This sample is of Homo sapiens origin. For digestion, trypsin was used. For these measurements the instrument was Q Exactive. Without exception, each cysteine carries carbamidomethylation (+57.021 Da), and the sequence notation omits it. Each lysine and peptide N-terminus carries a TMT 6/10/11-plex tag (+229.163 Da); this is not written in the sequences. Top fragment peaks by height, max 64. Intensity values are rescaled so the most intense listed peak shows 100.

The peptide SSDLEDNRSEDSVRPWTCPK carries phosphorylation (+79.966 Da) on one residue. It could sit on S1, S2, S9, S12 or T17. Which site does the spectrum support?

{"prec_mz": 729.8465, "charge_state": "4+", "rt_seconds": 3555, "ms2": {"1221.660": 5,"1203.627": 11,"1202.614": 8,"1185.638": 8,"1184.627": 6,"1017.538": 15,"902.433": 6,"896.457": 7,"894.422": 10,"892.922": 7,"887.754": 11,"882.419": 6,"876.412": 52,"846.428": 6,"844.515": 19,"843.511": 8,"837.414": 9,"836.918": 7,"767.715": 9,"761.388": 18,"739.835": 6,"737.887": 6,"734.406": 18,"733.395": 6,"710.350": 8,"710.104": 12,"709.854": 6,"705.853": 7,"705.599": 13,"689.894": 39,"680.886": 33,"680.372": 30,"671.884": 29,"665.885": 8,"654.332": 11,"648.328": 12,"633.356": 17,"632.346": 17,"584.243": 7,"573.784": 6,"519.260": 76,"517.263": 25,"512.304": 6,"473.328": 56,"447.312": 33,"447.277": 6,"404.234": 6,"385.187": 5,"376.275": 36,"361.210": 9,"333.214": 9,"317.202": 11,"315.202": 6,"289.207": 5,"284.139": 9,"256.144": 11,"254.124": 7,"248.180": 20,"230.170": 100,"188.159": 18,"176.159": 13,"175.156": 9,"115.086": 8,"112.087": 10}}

Site = S9; peptide = SSDLEDNRS(ph)EDSVRPWTCPK. What is seen for y(9)++ at 680.372 and y(10)++ at 737.887 fits S9 and does not fit S12. A fit to b(3) at 519.260, b(5) at 761.388 and b(6) at 876.412 is obtained with S9 and not with S2. The evidence from b(3) at 519.260, b(5) at 761.388 and b(6) at 876.412 fits S9 and not S1.

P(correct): 98%
Fragment matches: y(1) (376.275) | y(2) (473.328) | y(3) (633.356) | y(4) (734.406) | y(6) (1017.538) | y(9)++ (680.372) | y(10)++ (737.887) | b(1) (317.202) | b(2) (404.234) | b(3) (519.260) | b(4) (632.346) | b(5) (761.388) | b(6) (876.412) | b(8)++ (573.784) | y(12)-H3PO4++ (836.918) | a(1) (289.207) | a(5) (733.395) | int PWT (385.187) | imm. R-NH3 (112.087) | cleaved tag (230.170) | y(12)-H3PO4++ M+1 (837.414)